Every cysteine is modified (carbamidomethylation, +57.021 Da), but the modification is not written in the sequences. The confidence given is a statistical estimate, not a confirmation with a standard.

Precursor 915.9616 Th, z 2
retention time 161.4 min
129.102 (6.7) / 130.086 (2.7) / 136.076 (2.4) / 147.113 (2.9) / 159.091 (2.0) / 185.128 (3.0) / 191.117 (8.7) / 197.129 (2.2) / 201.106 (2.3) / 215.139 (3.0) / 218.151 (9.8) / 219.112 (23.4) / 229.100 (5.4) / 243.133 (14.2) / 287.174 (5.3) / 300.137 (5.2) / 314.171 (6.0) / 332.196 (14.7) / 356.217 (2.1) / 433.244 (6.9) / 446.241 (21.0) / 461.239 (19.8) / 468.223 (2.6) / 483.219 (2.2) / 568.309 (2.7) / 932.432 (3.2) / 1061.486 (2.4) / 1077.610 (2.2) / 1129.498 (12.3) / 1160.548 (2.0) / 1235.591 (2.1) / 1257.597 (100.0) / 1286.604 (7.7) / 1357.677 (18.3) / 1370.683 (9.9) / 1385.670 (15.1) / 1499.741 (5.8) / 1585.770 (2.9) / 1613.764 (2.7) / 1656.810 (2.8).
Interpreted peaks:
147.113 y1
218.151 y2
446.241 y4
1061.486 y9
1160.548 y10
1257.597 y11
1370.683 y12
1499.741 y13
219.112 b2
332.196 b3
461.239 b4
1286.604 b11
1385.670 b12
1613.764 b14
129.102 y1-18
130.086 y1-17
201.106 b2-18
191.117 a2
433.244 a4
1357.677 a12
1585.770 a14
185.128 int(AL)
197.129 int(PV)
215.139 int(LE-28)
229.100 int(PM)
243.133 int(LE)
300.137 int(PMA)
314.171 int(ALE)
356.217 int(LEI)
Possible sequences:
1. FALEIPVEFSMVPMAK plus a sodium ion in place of a proton (+21.982 Da), site not determined [probable, 90%]
Measured neutral mass: 1829.909 Da

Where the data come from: Enzymatic digestion was performed using trypsin. Mass spectrometer used: Q Exactive Plus.